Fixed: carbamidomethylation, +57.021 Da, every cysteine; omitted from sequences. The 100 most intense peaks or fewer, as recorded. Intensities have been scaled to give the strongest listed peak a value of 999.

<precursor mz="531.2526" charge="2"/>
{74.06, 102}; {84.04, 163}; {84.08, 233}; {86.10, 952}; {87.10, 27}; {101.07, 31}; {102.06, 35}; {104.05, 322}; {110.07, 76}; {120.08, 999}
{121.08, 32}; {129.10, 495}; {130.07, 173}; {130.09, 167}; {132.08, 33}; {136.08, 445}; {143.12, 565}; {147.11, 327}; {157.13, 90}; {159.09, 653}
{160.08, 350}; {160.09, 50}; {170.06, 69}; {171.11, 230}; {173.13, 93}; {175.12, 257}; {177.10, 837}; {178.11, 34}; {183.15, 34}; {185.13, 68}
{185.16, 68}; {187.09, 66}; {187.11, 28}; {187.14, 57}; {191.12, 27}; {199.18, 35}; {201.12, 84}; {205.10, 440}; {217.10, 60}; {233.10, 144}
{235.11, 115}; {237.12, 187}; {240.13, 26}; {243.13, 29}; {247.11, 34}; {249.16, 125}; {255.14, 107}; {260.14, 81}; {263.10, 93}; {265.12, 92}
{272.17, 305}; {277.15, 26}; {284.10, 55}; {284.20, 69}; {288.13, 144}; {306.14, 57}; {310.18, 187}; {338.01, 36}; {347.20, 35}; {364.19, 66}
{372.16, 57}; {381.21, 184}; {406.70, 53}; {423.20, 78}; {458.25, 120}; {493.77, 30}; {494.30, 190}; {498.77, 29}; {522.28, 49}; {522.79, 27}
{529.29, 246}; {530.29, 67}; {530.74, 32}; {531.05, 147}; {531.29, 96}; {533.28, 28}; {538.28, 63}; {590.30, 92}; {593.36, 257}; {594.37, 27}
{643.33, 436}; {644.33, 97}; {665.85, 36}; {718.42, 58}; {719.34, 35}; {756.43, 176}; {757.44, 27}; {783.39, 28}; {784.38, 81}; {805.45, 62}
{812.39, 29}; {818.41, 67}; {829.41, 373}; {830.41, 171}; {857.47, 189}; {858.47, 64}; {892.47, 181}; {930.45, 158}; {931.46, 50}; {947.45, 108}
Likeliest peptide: MTWNAWPR (confident, 99%)
Calculated monoisotopic mass: 1060.4913 Da
Precursor error: -0.6 ppm
Share of listed intensity explained: 28%
Bonds covered: 7 of 7
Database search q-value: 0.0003
Measured neutral mass: 1060.491 Da
Fragment annotation: 74.06 immonium T, 104.05 immonium M, 159.09 immonium W, 160.09 immonium W iso1, 175.12 y1, 205.10 a2, 233.10 b2, 255.14 y2-17, 272.17 y2, 372.16 internal WNA, 406.70 y6-17^2+, 458.25 y3, 529.29 y4, 530.29 y4 iso1, 643.33 y5, 644.33 y5 iso1, 812.39 y6-17, 829.41 y6, 830.41 y6 iso1, 930.45 y7, 931.46 y7 iso1

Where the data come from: The protease here was trypsin. Analysis was carried out on Q Exactive HF.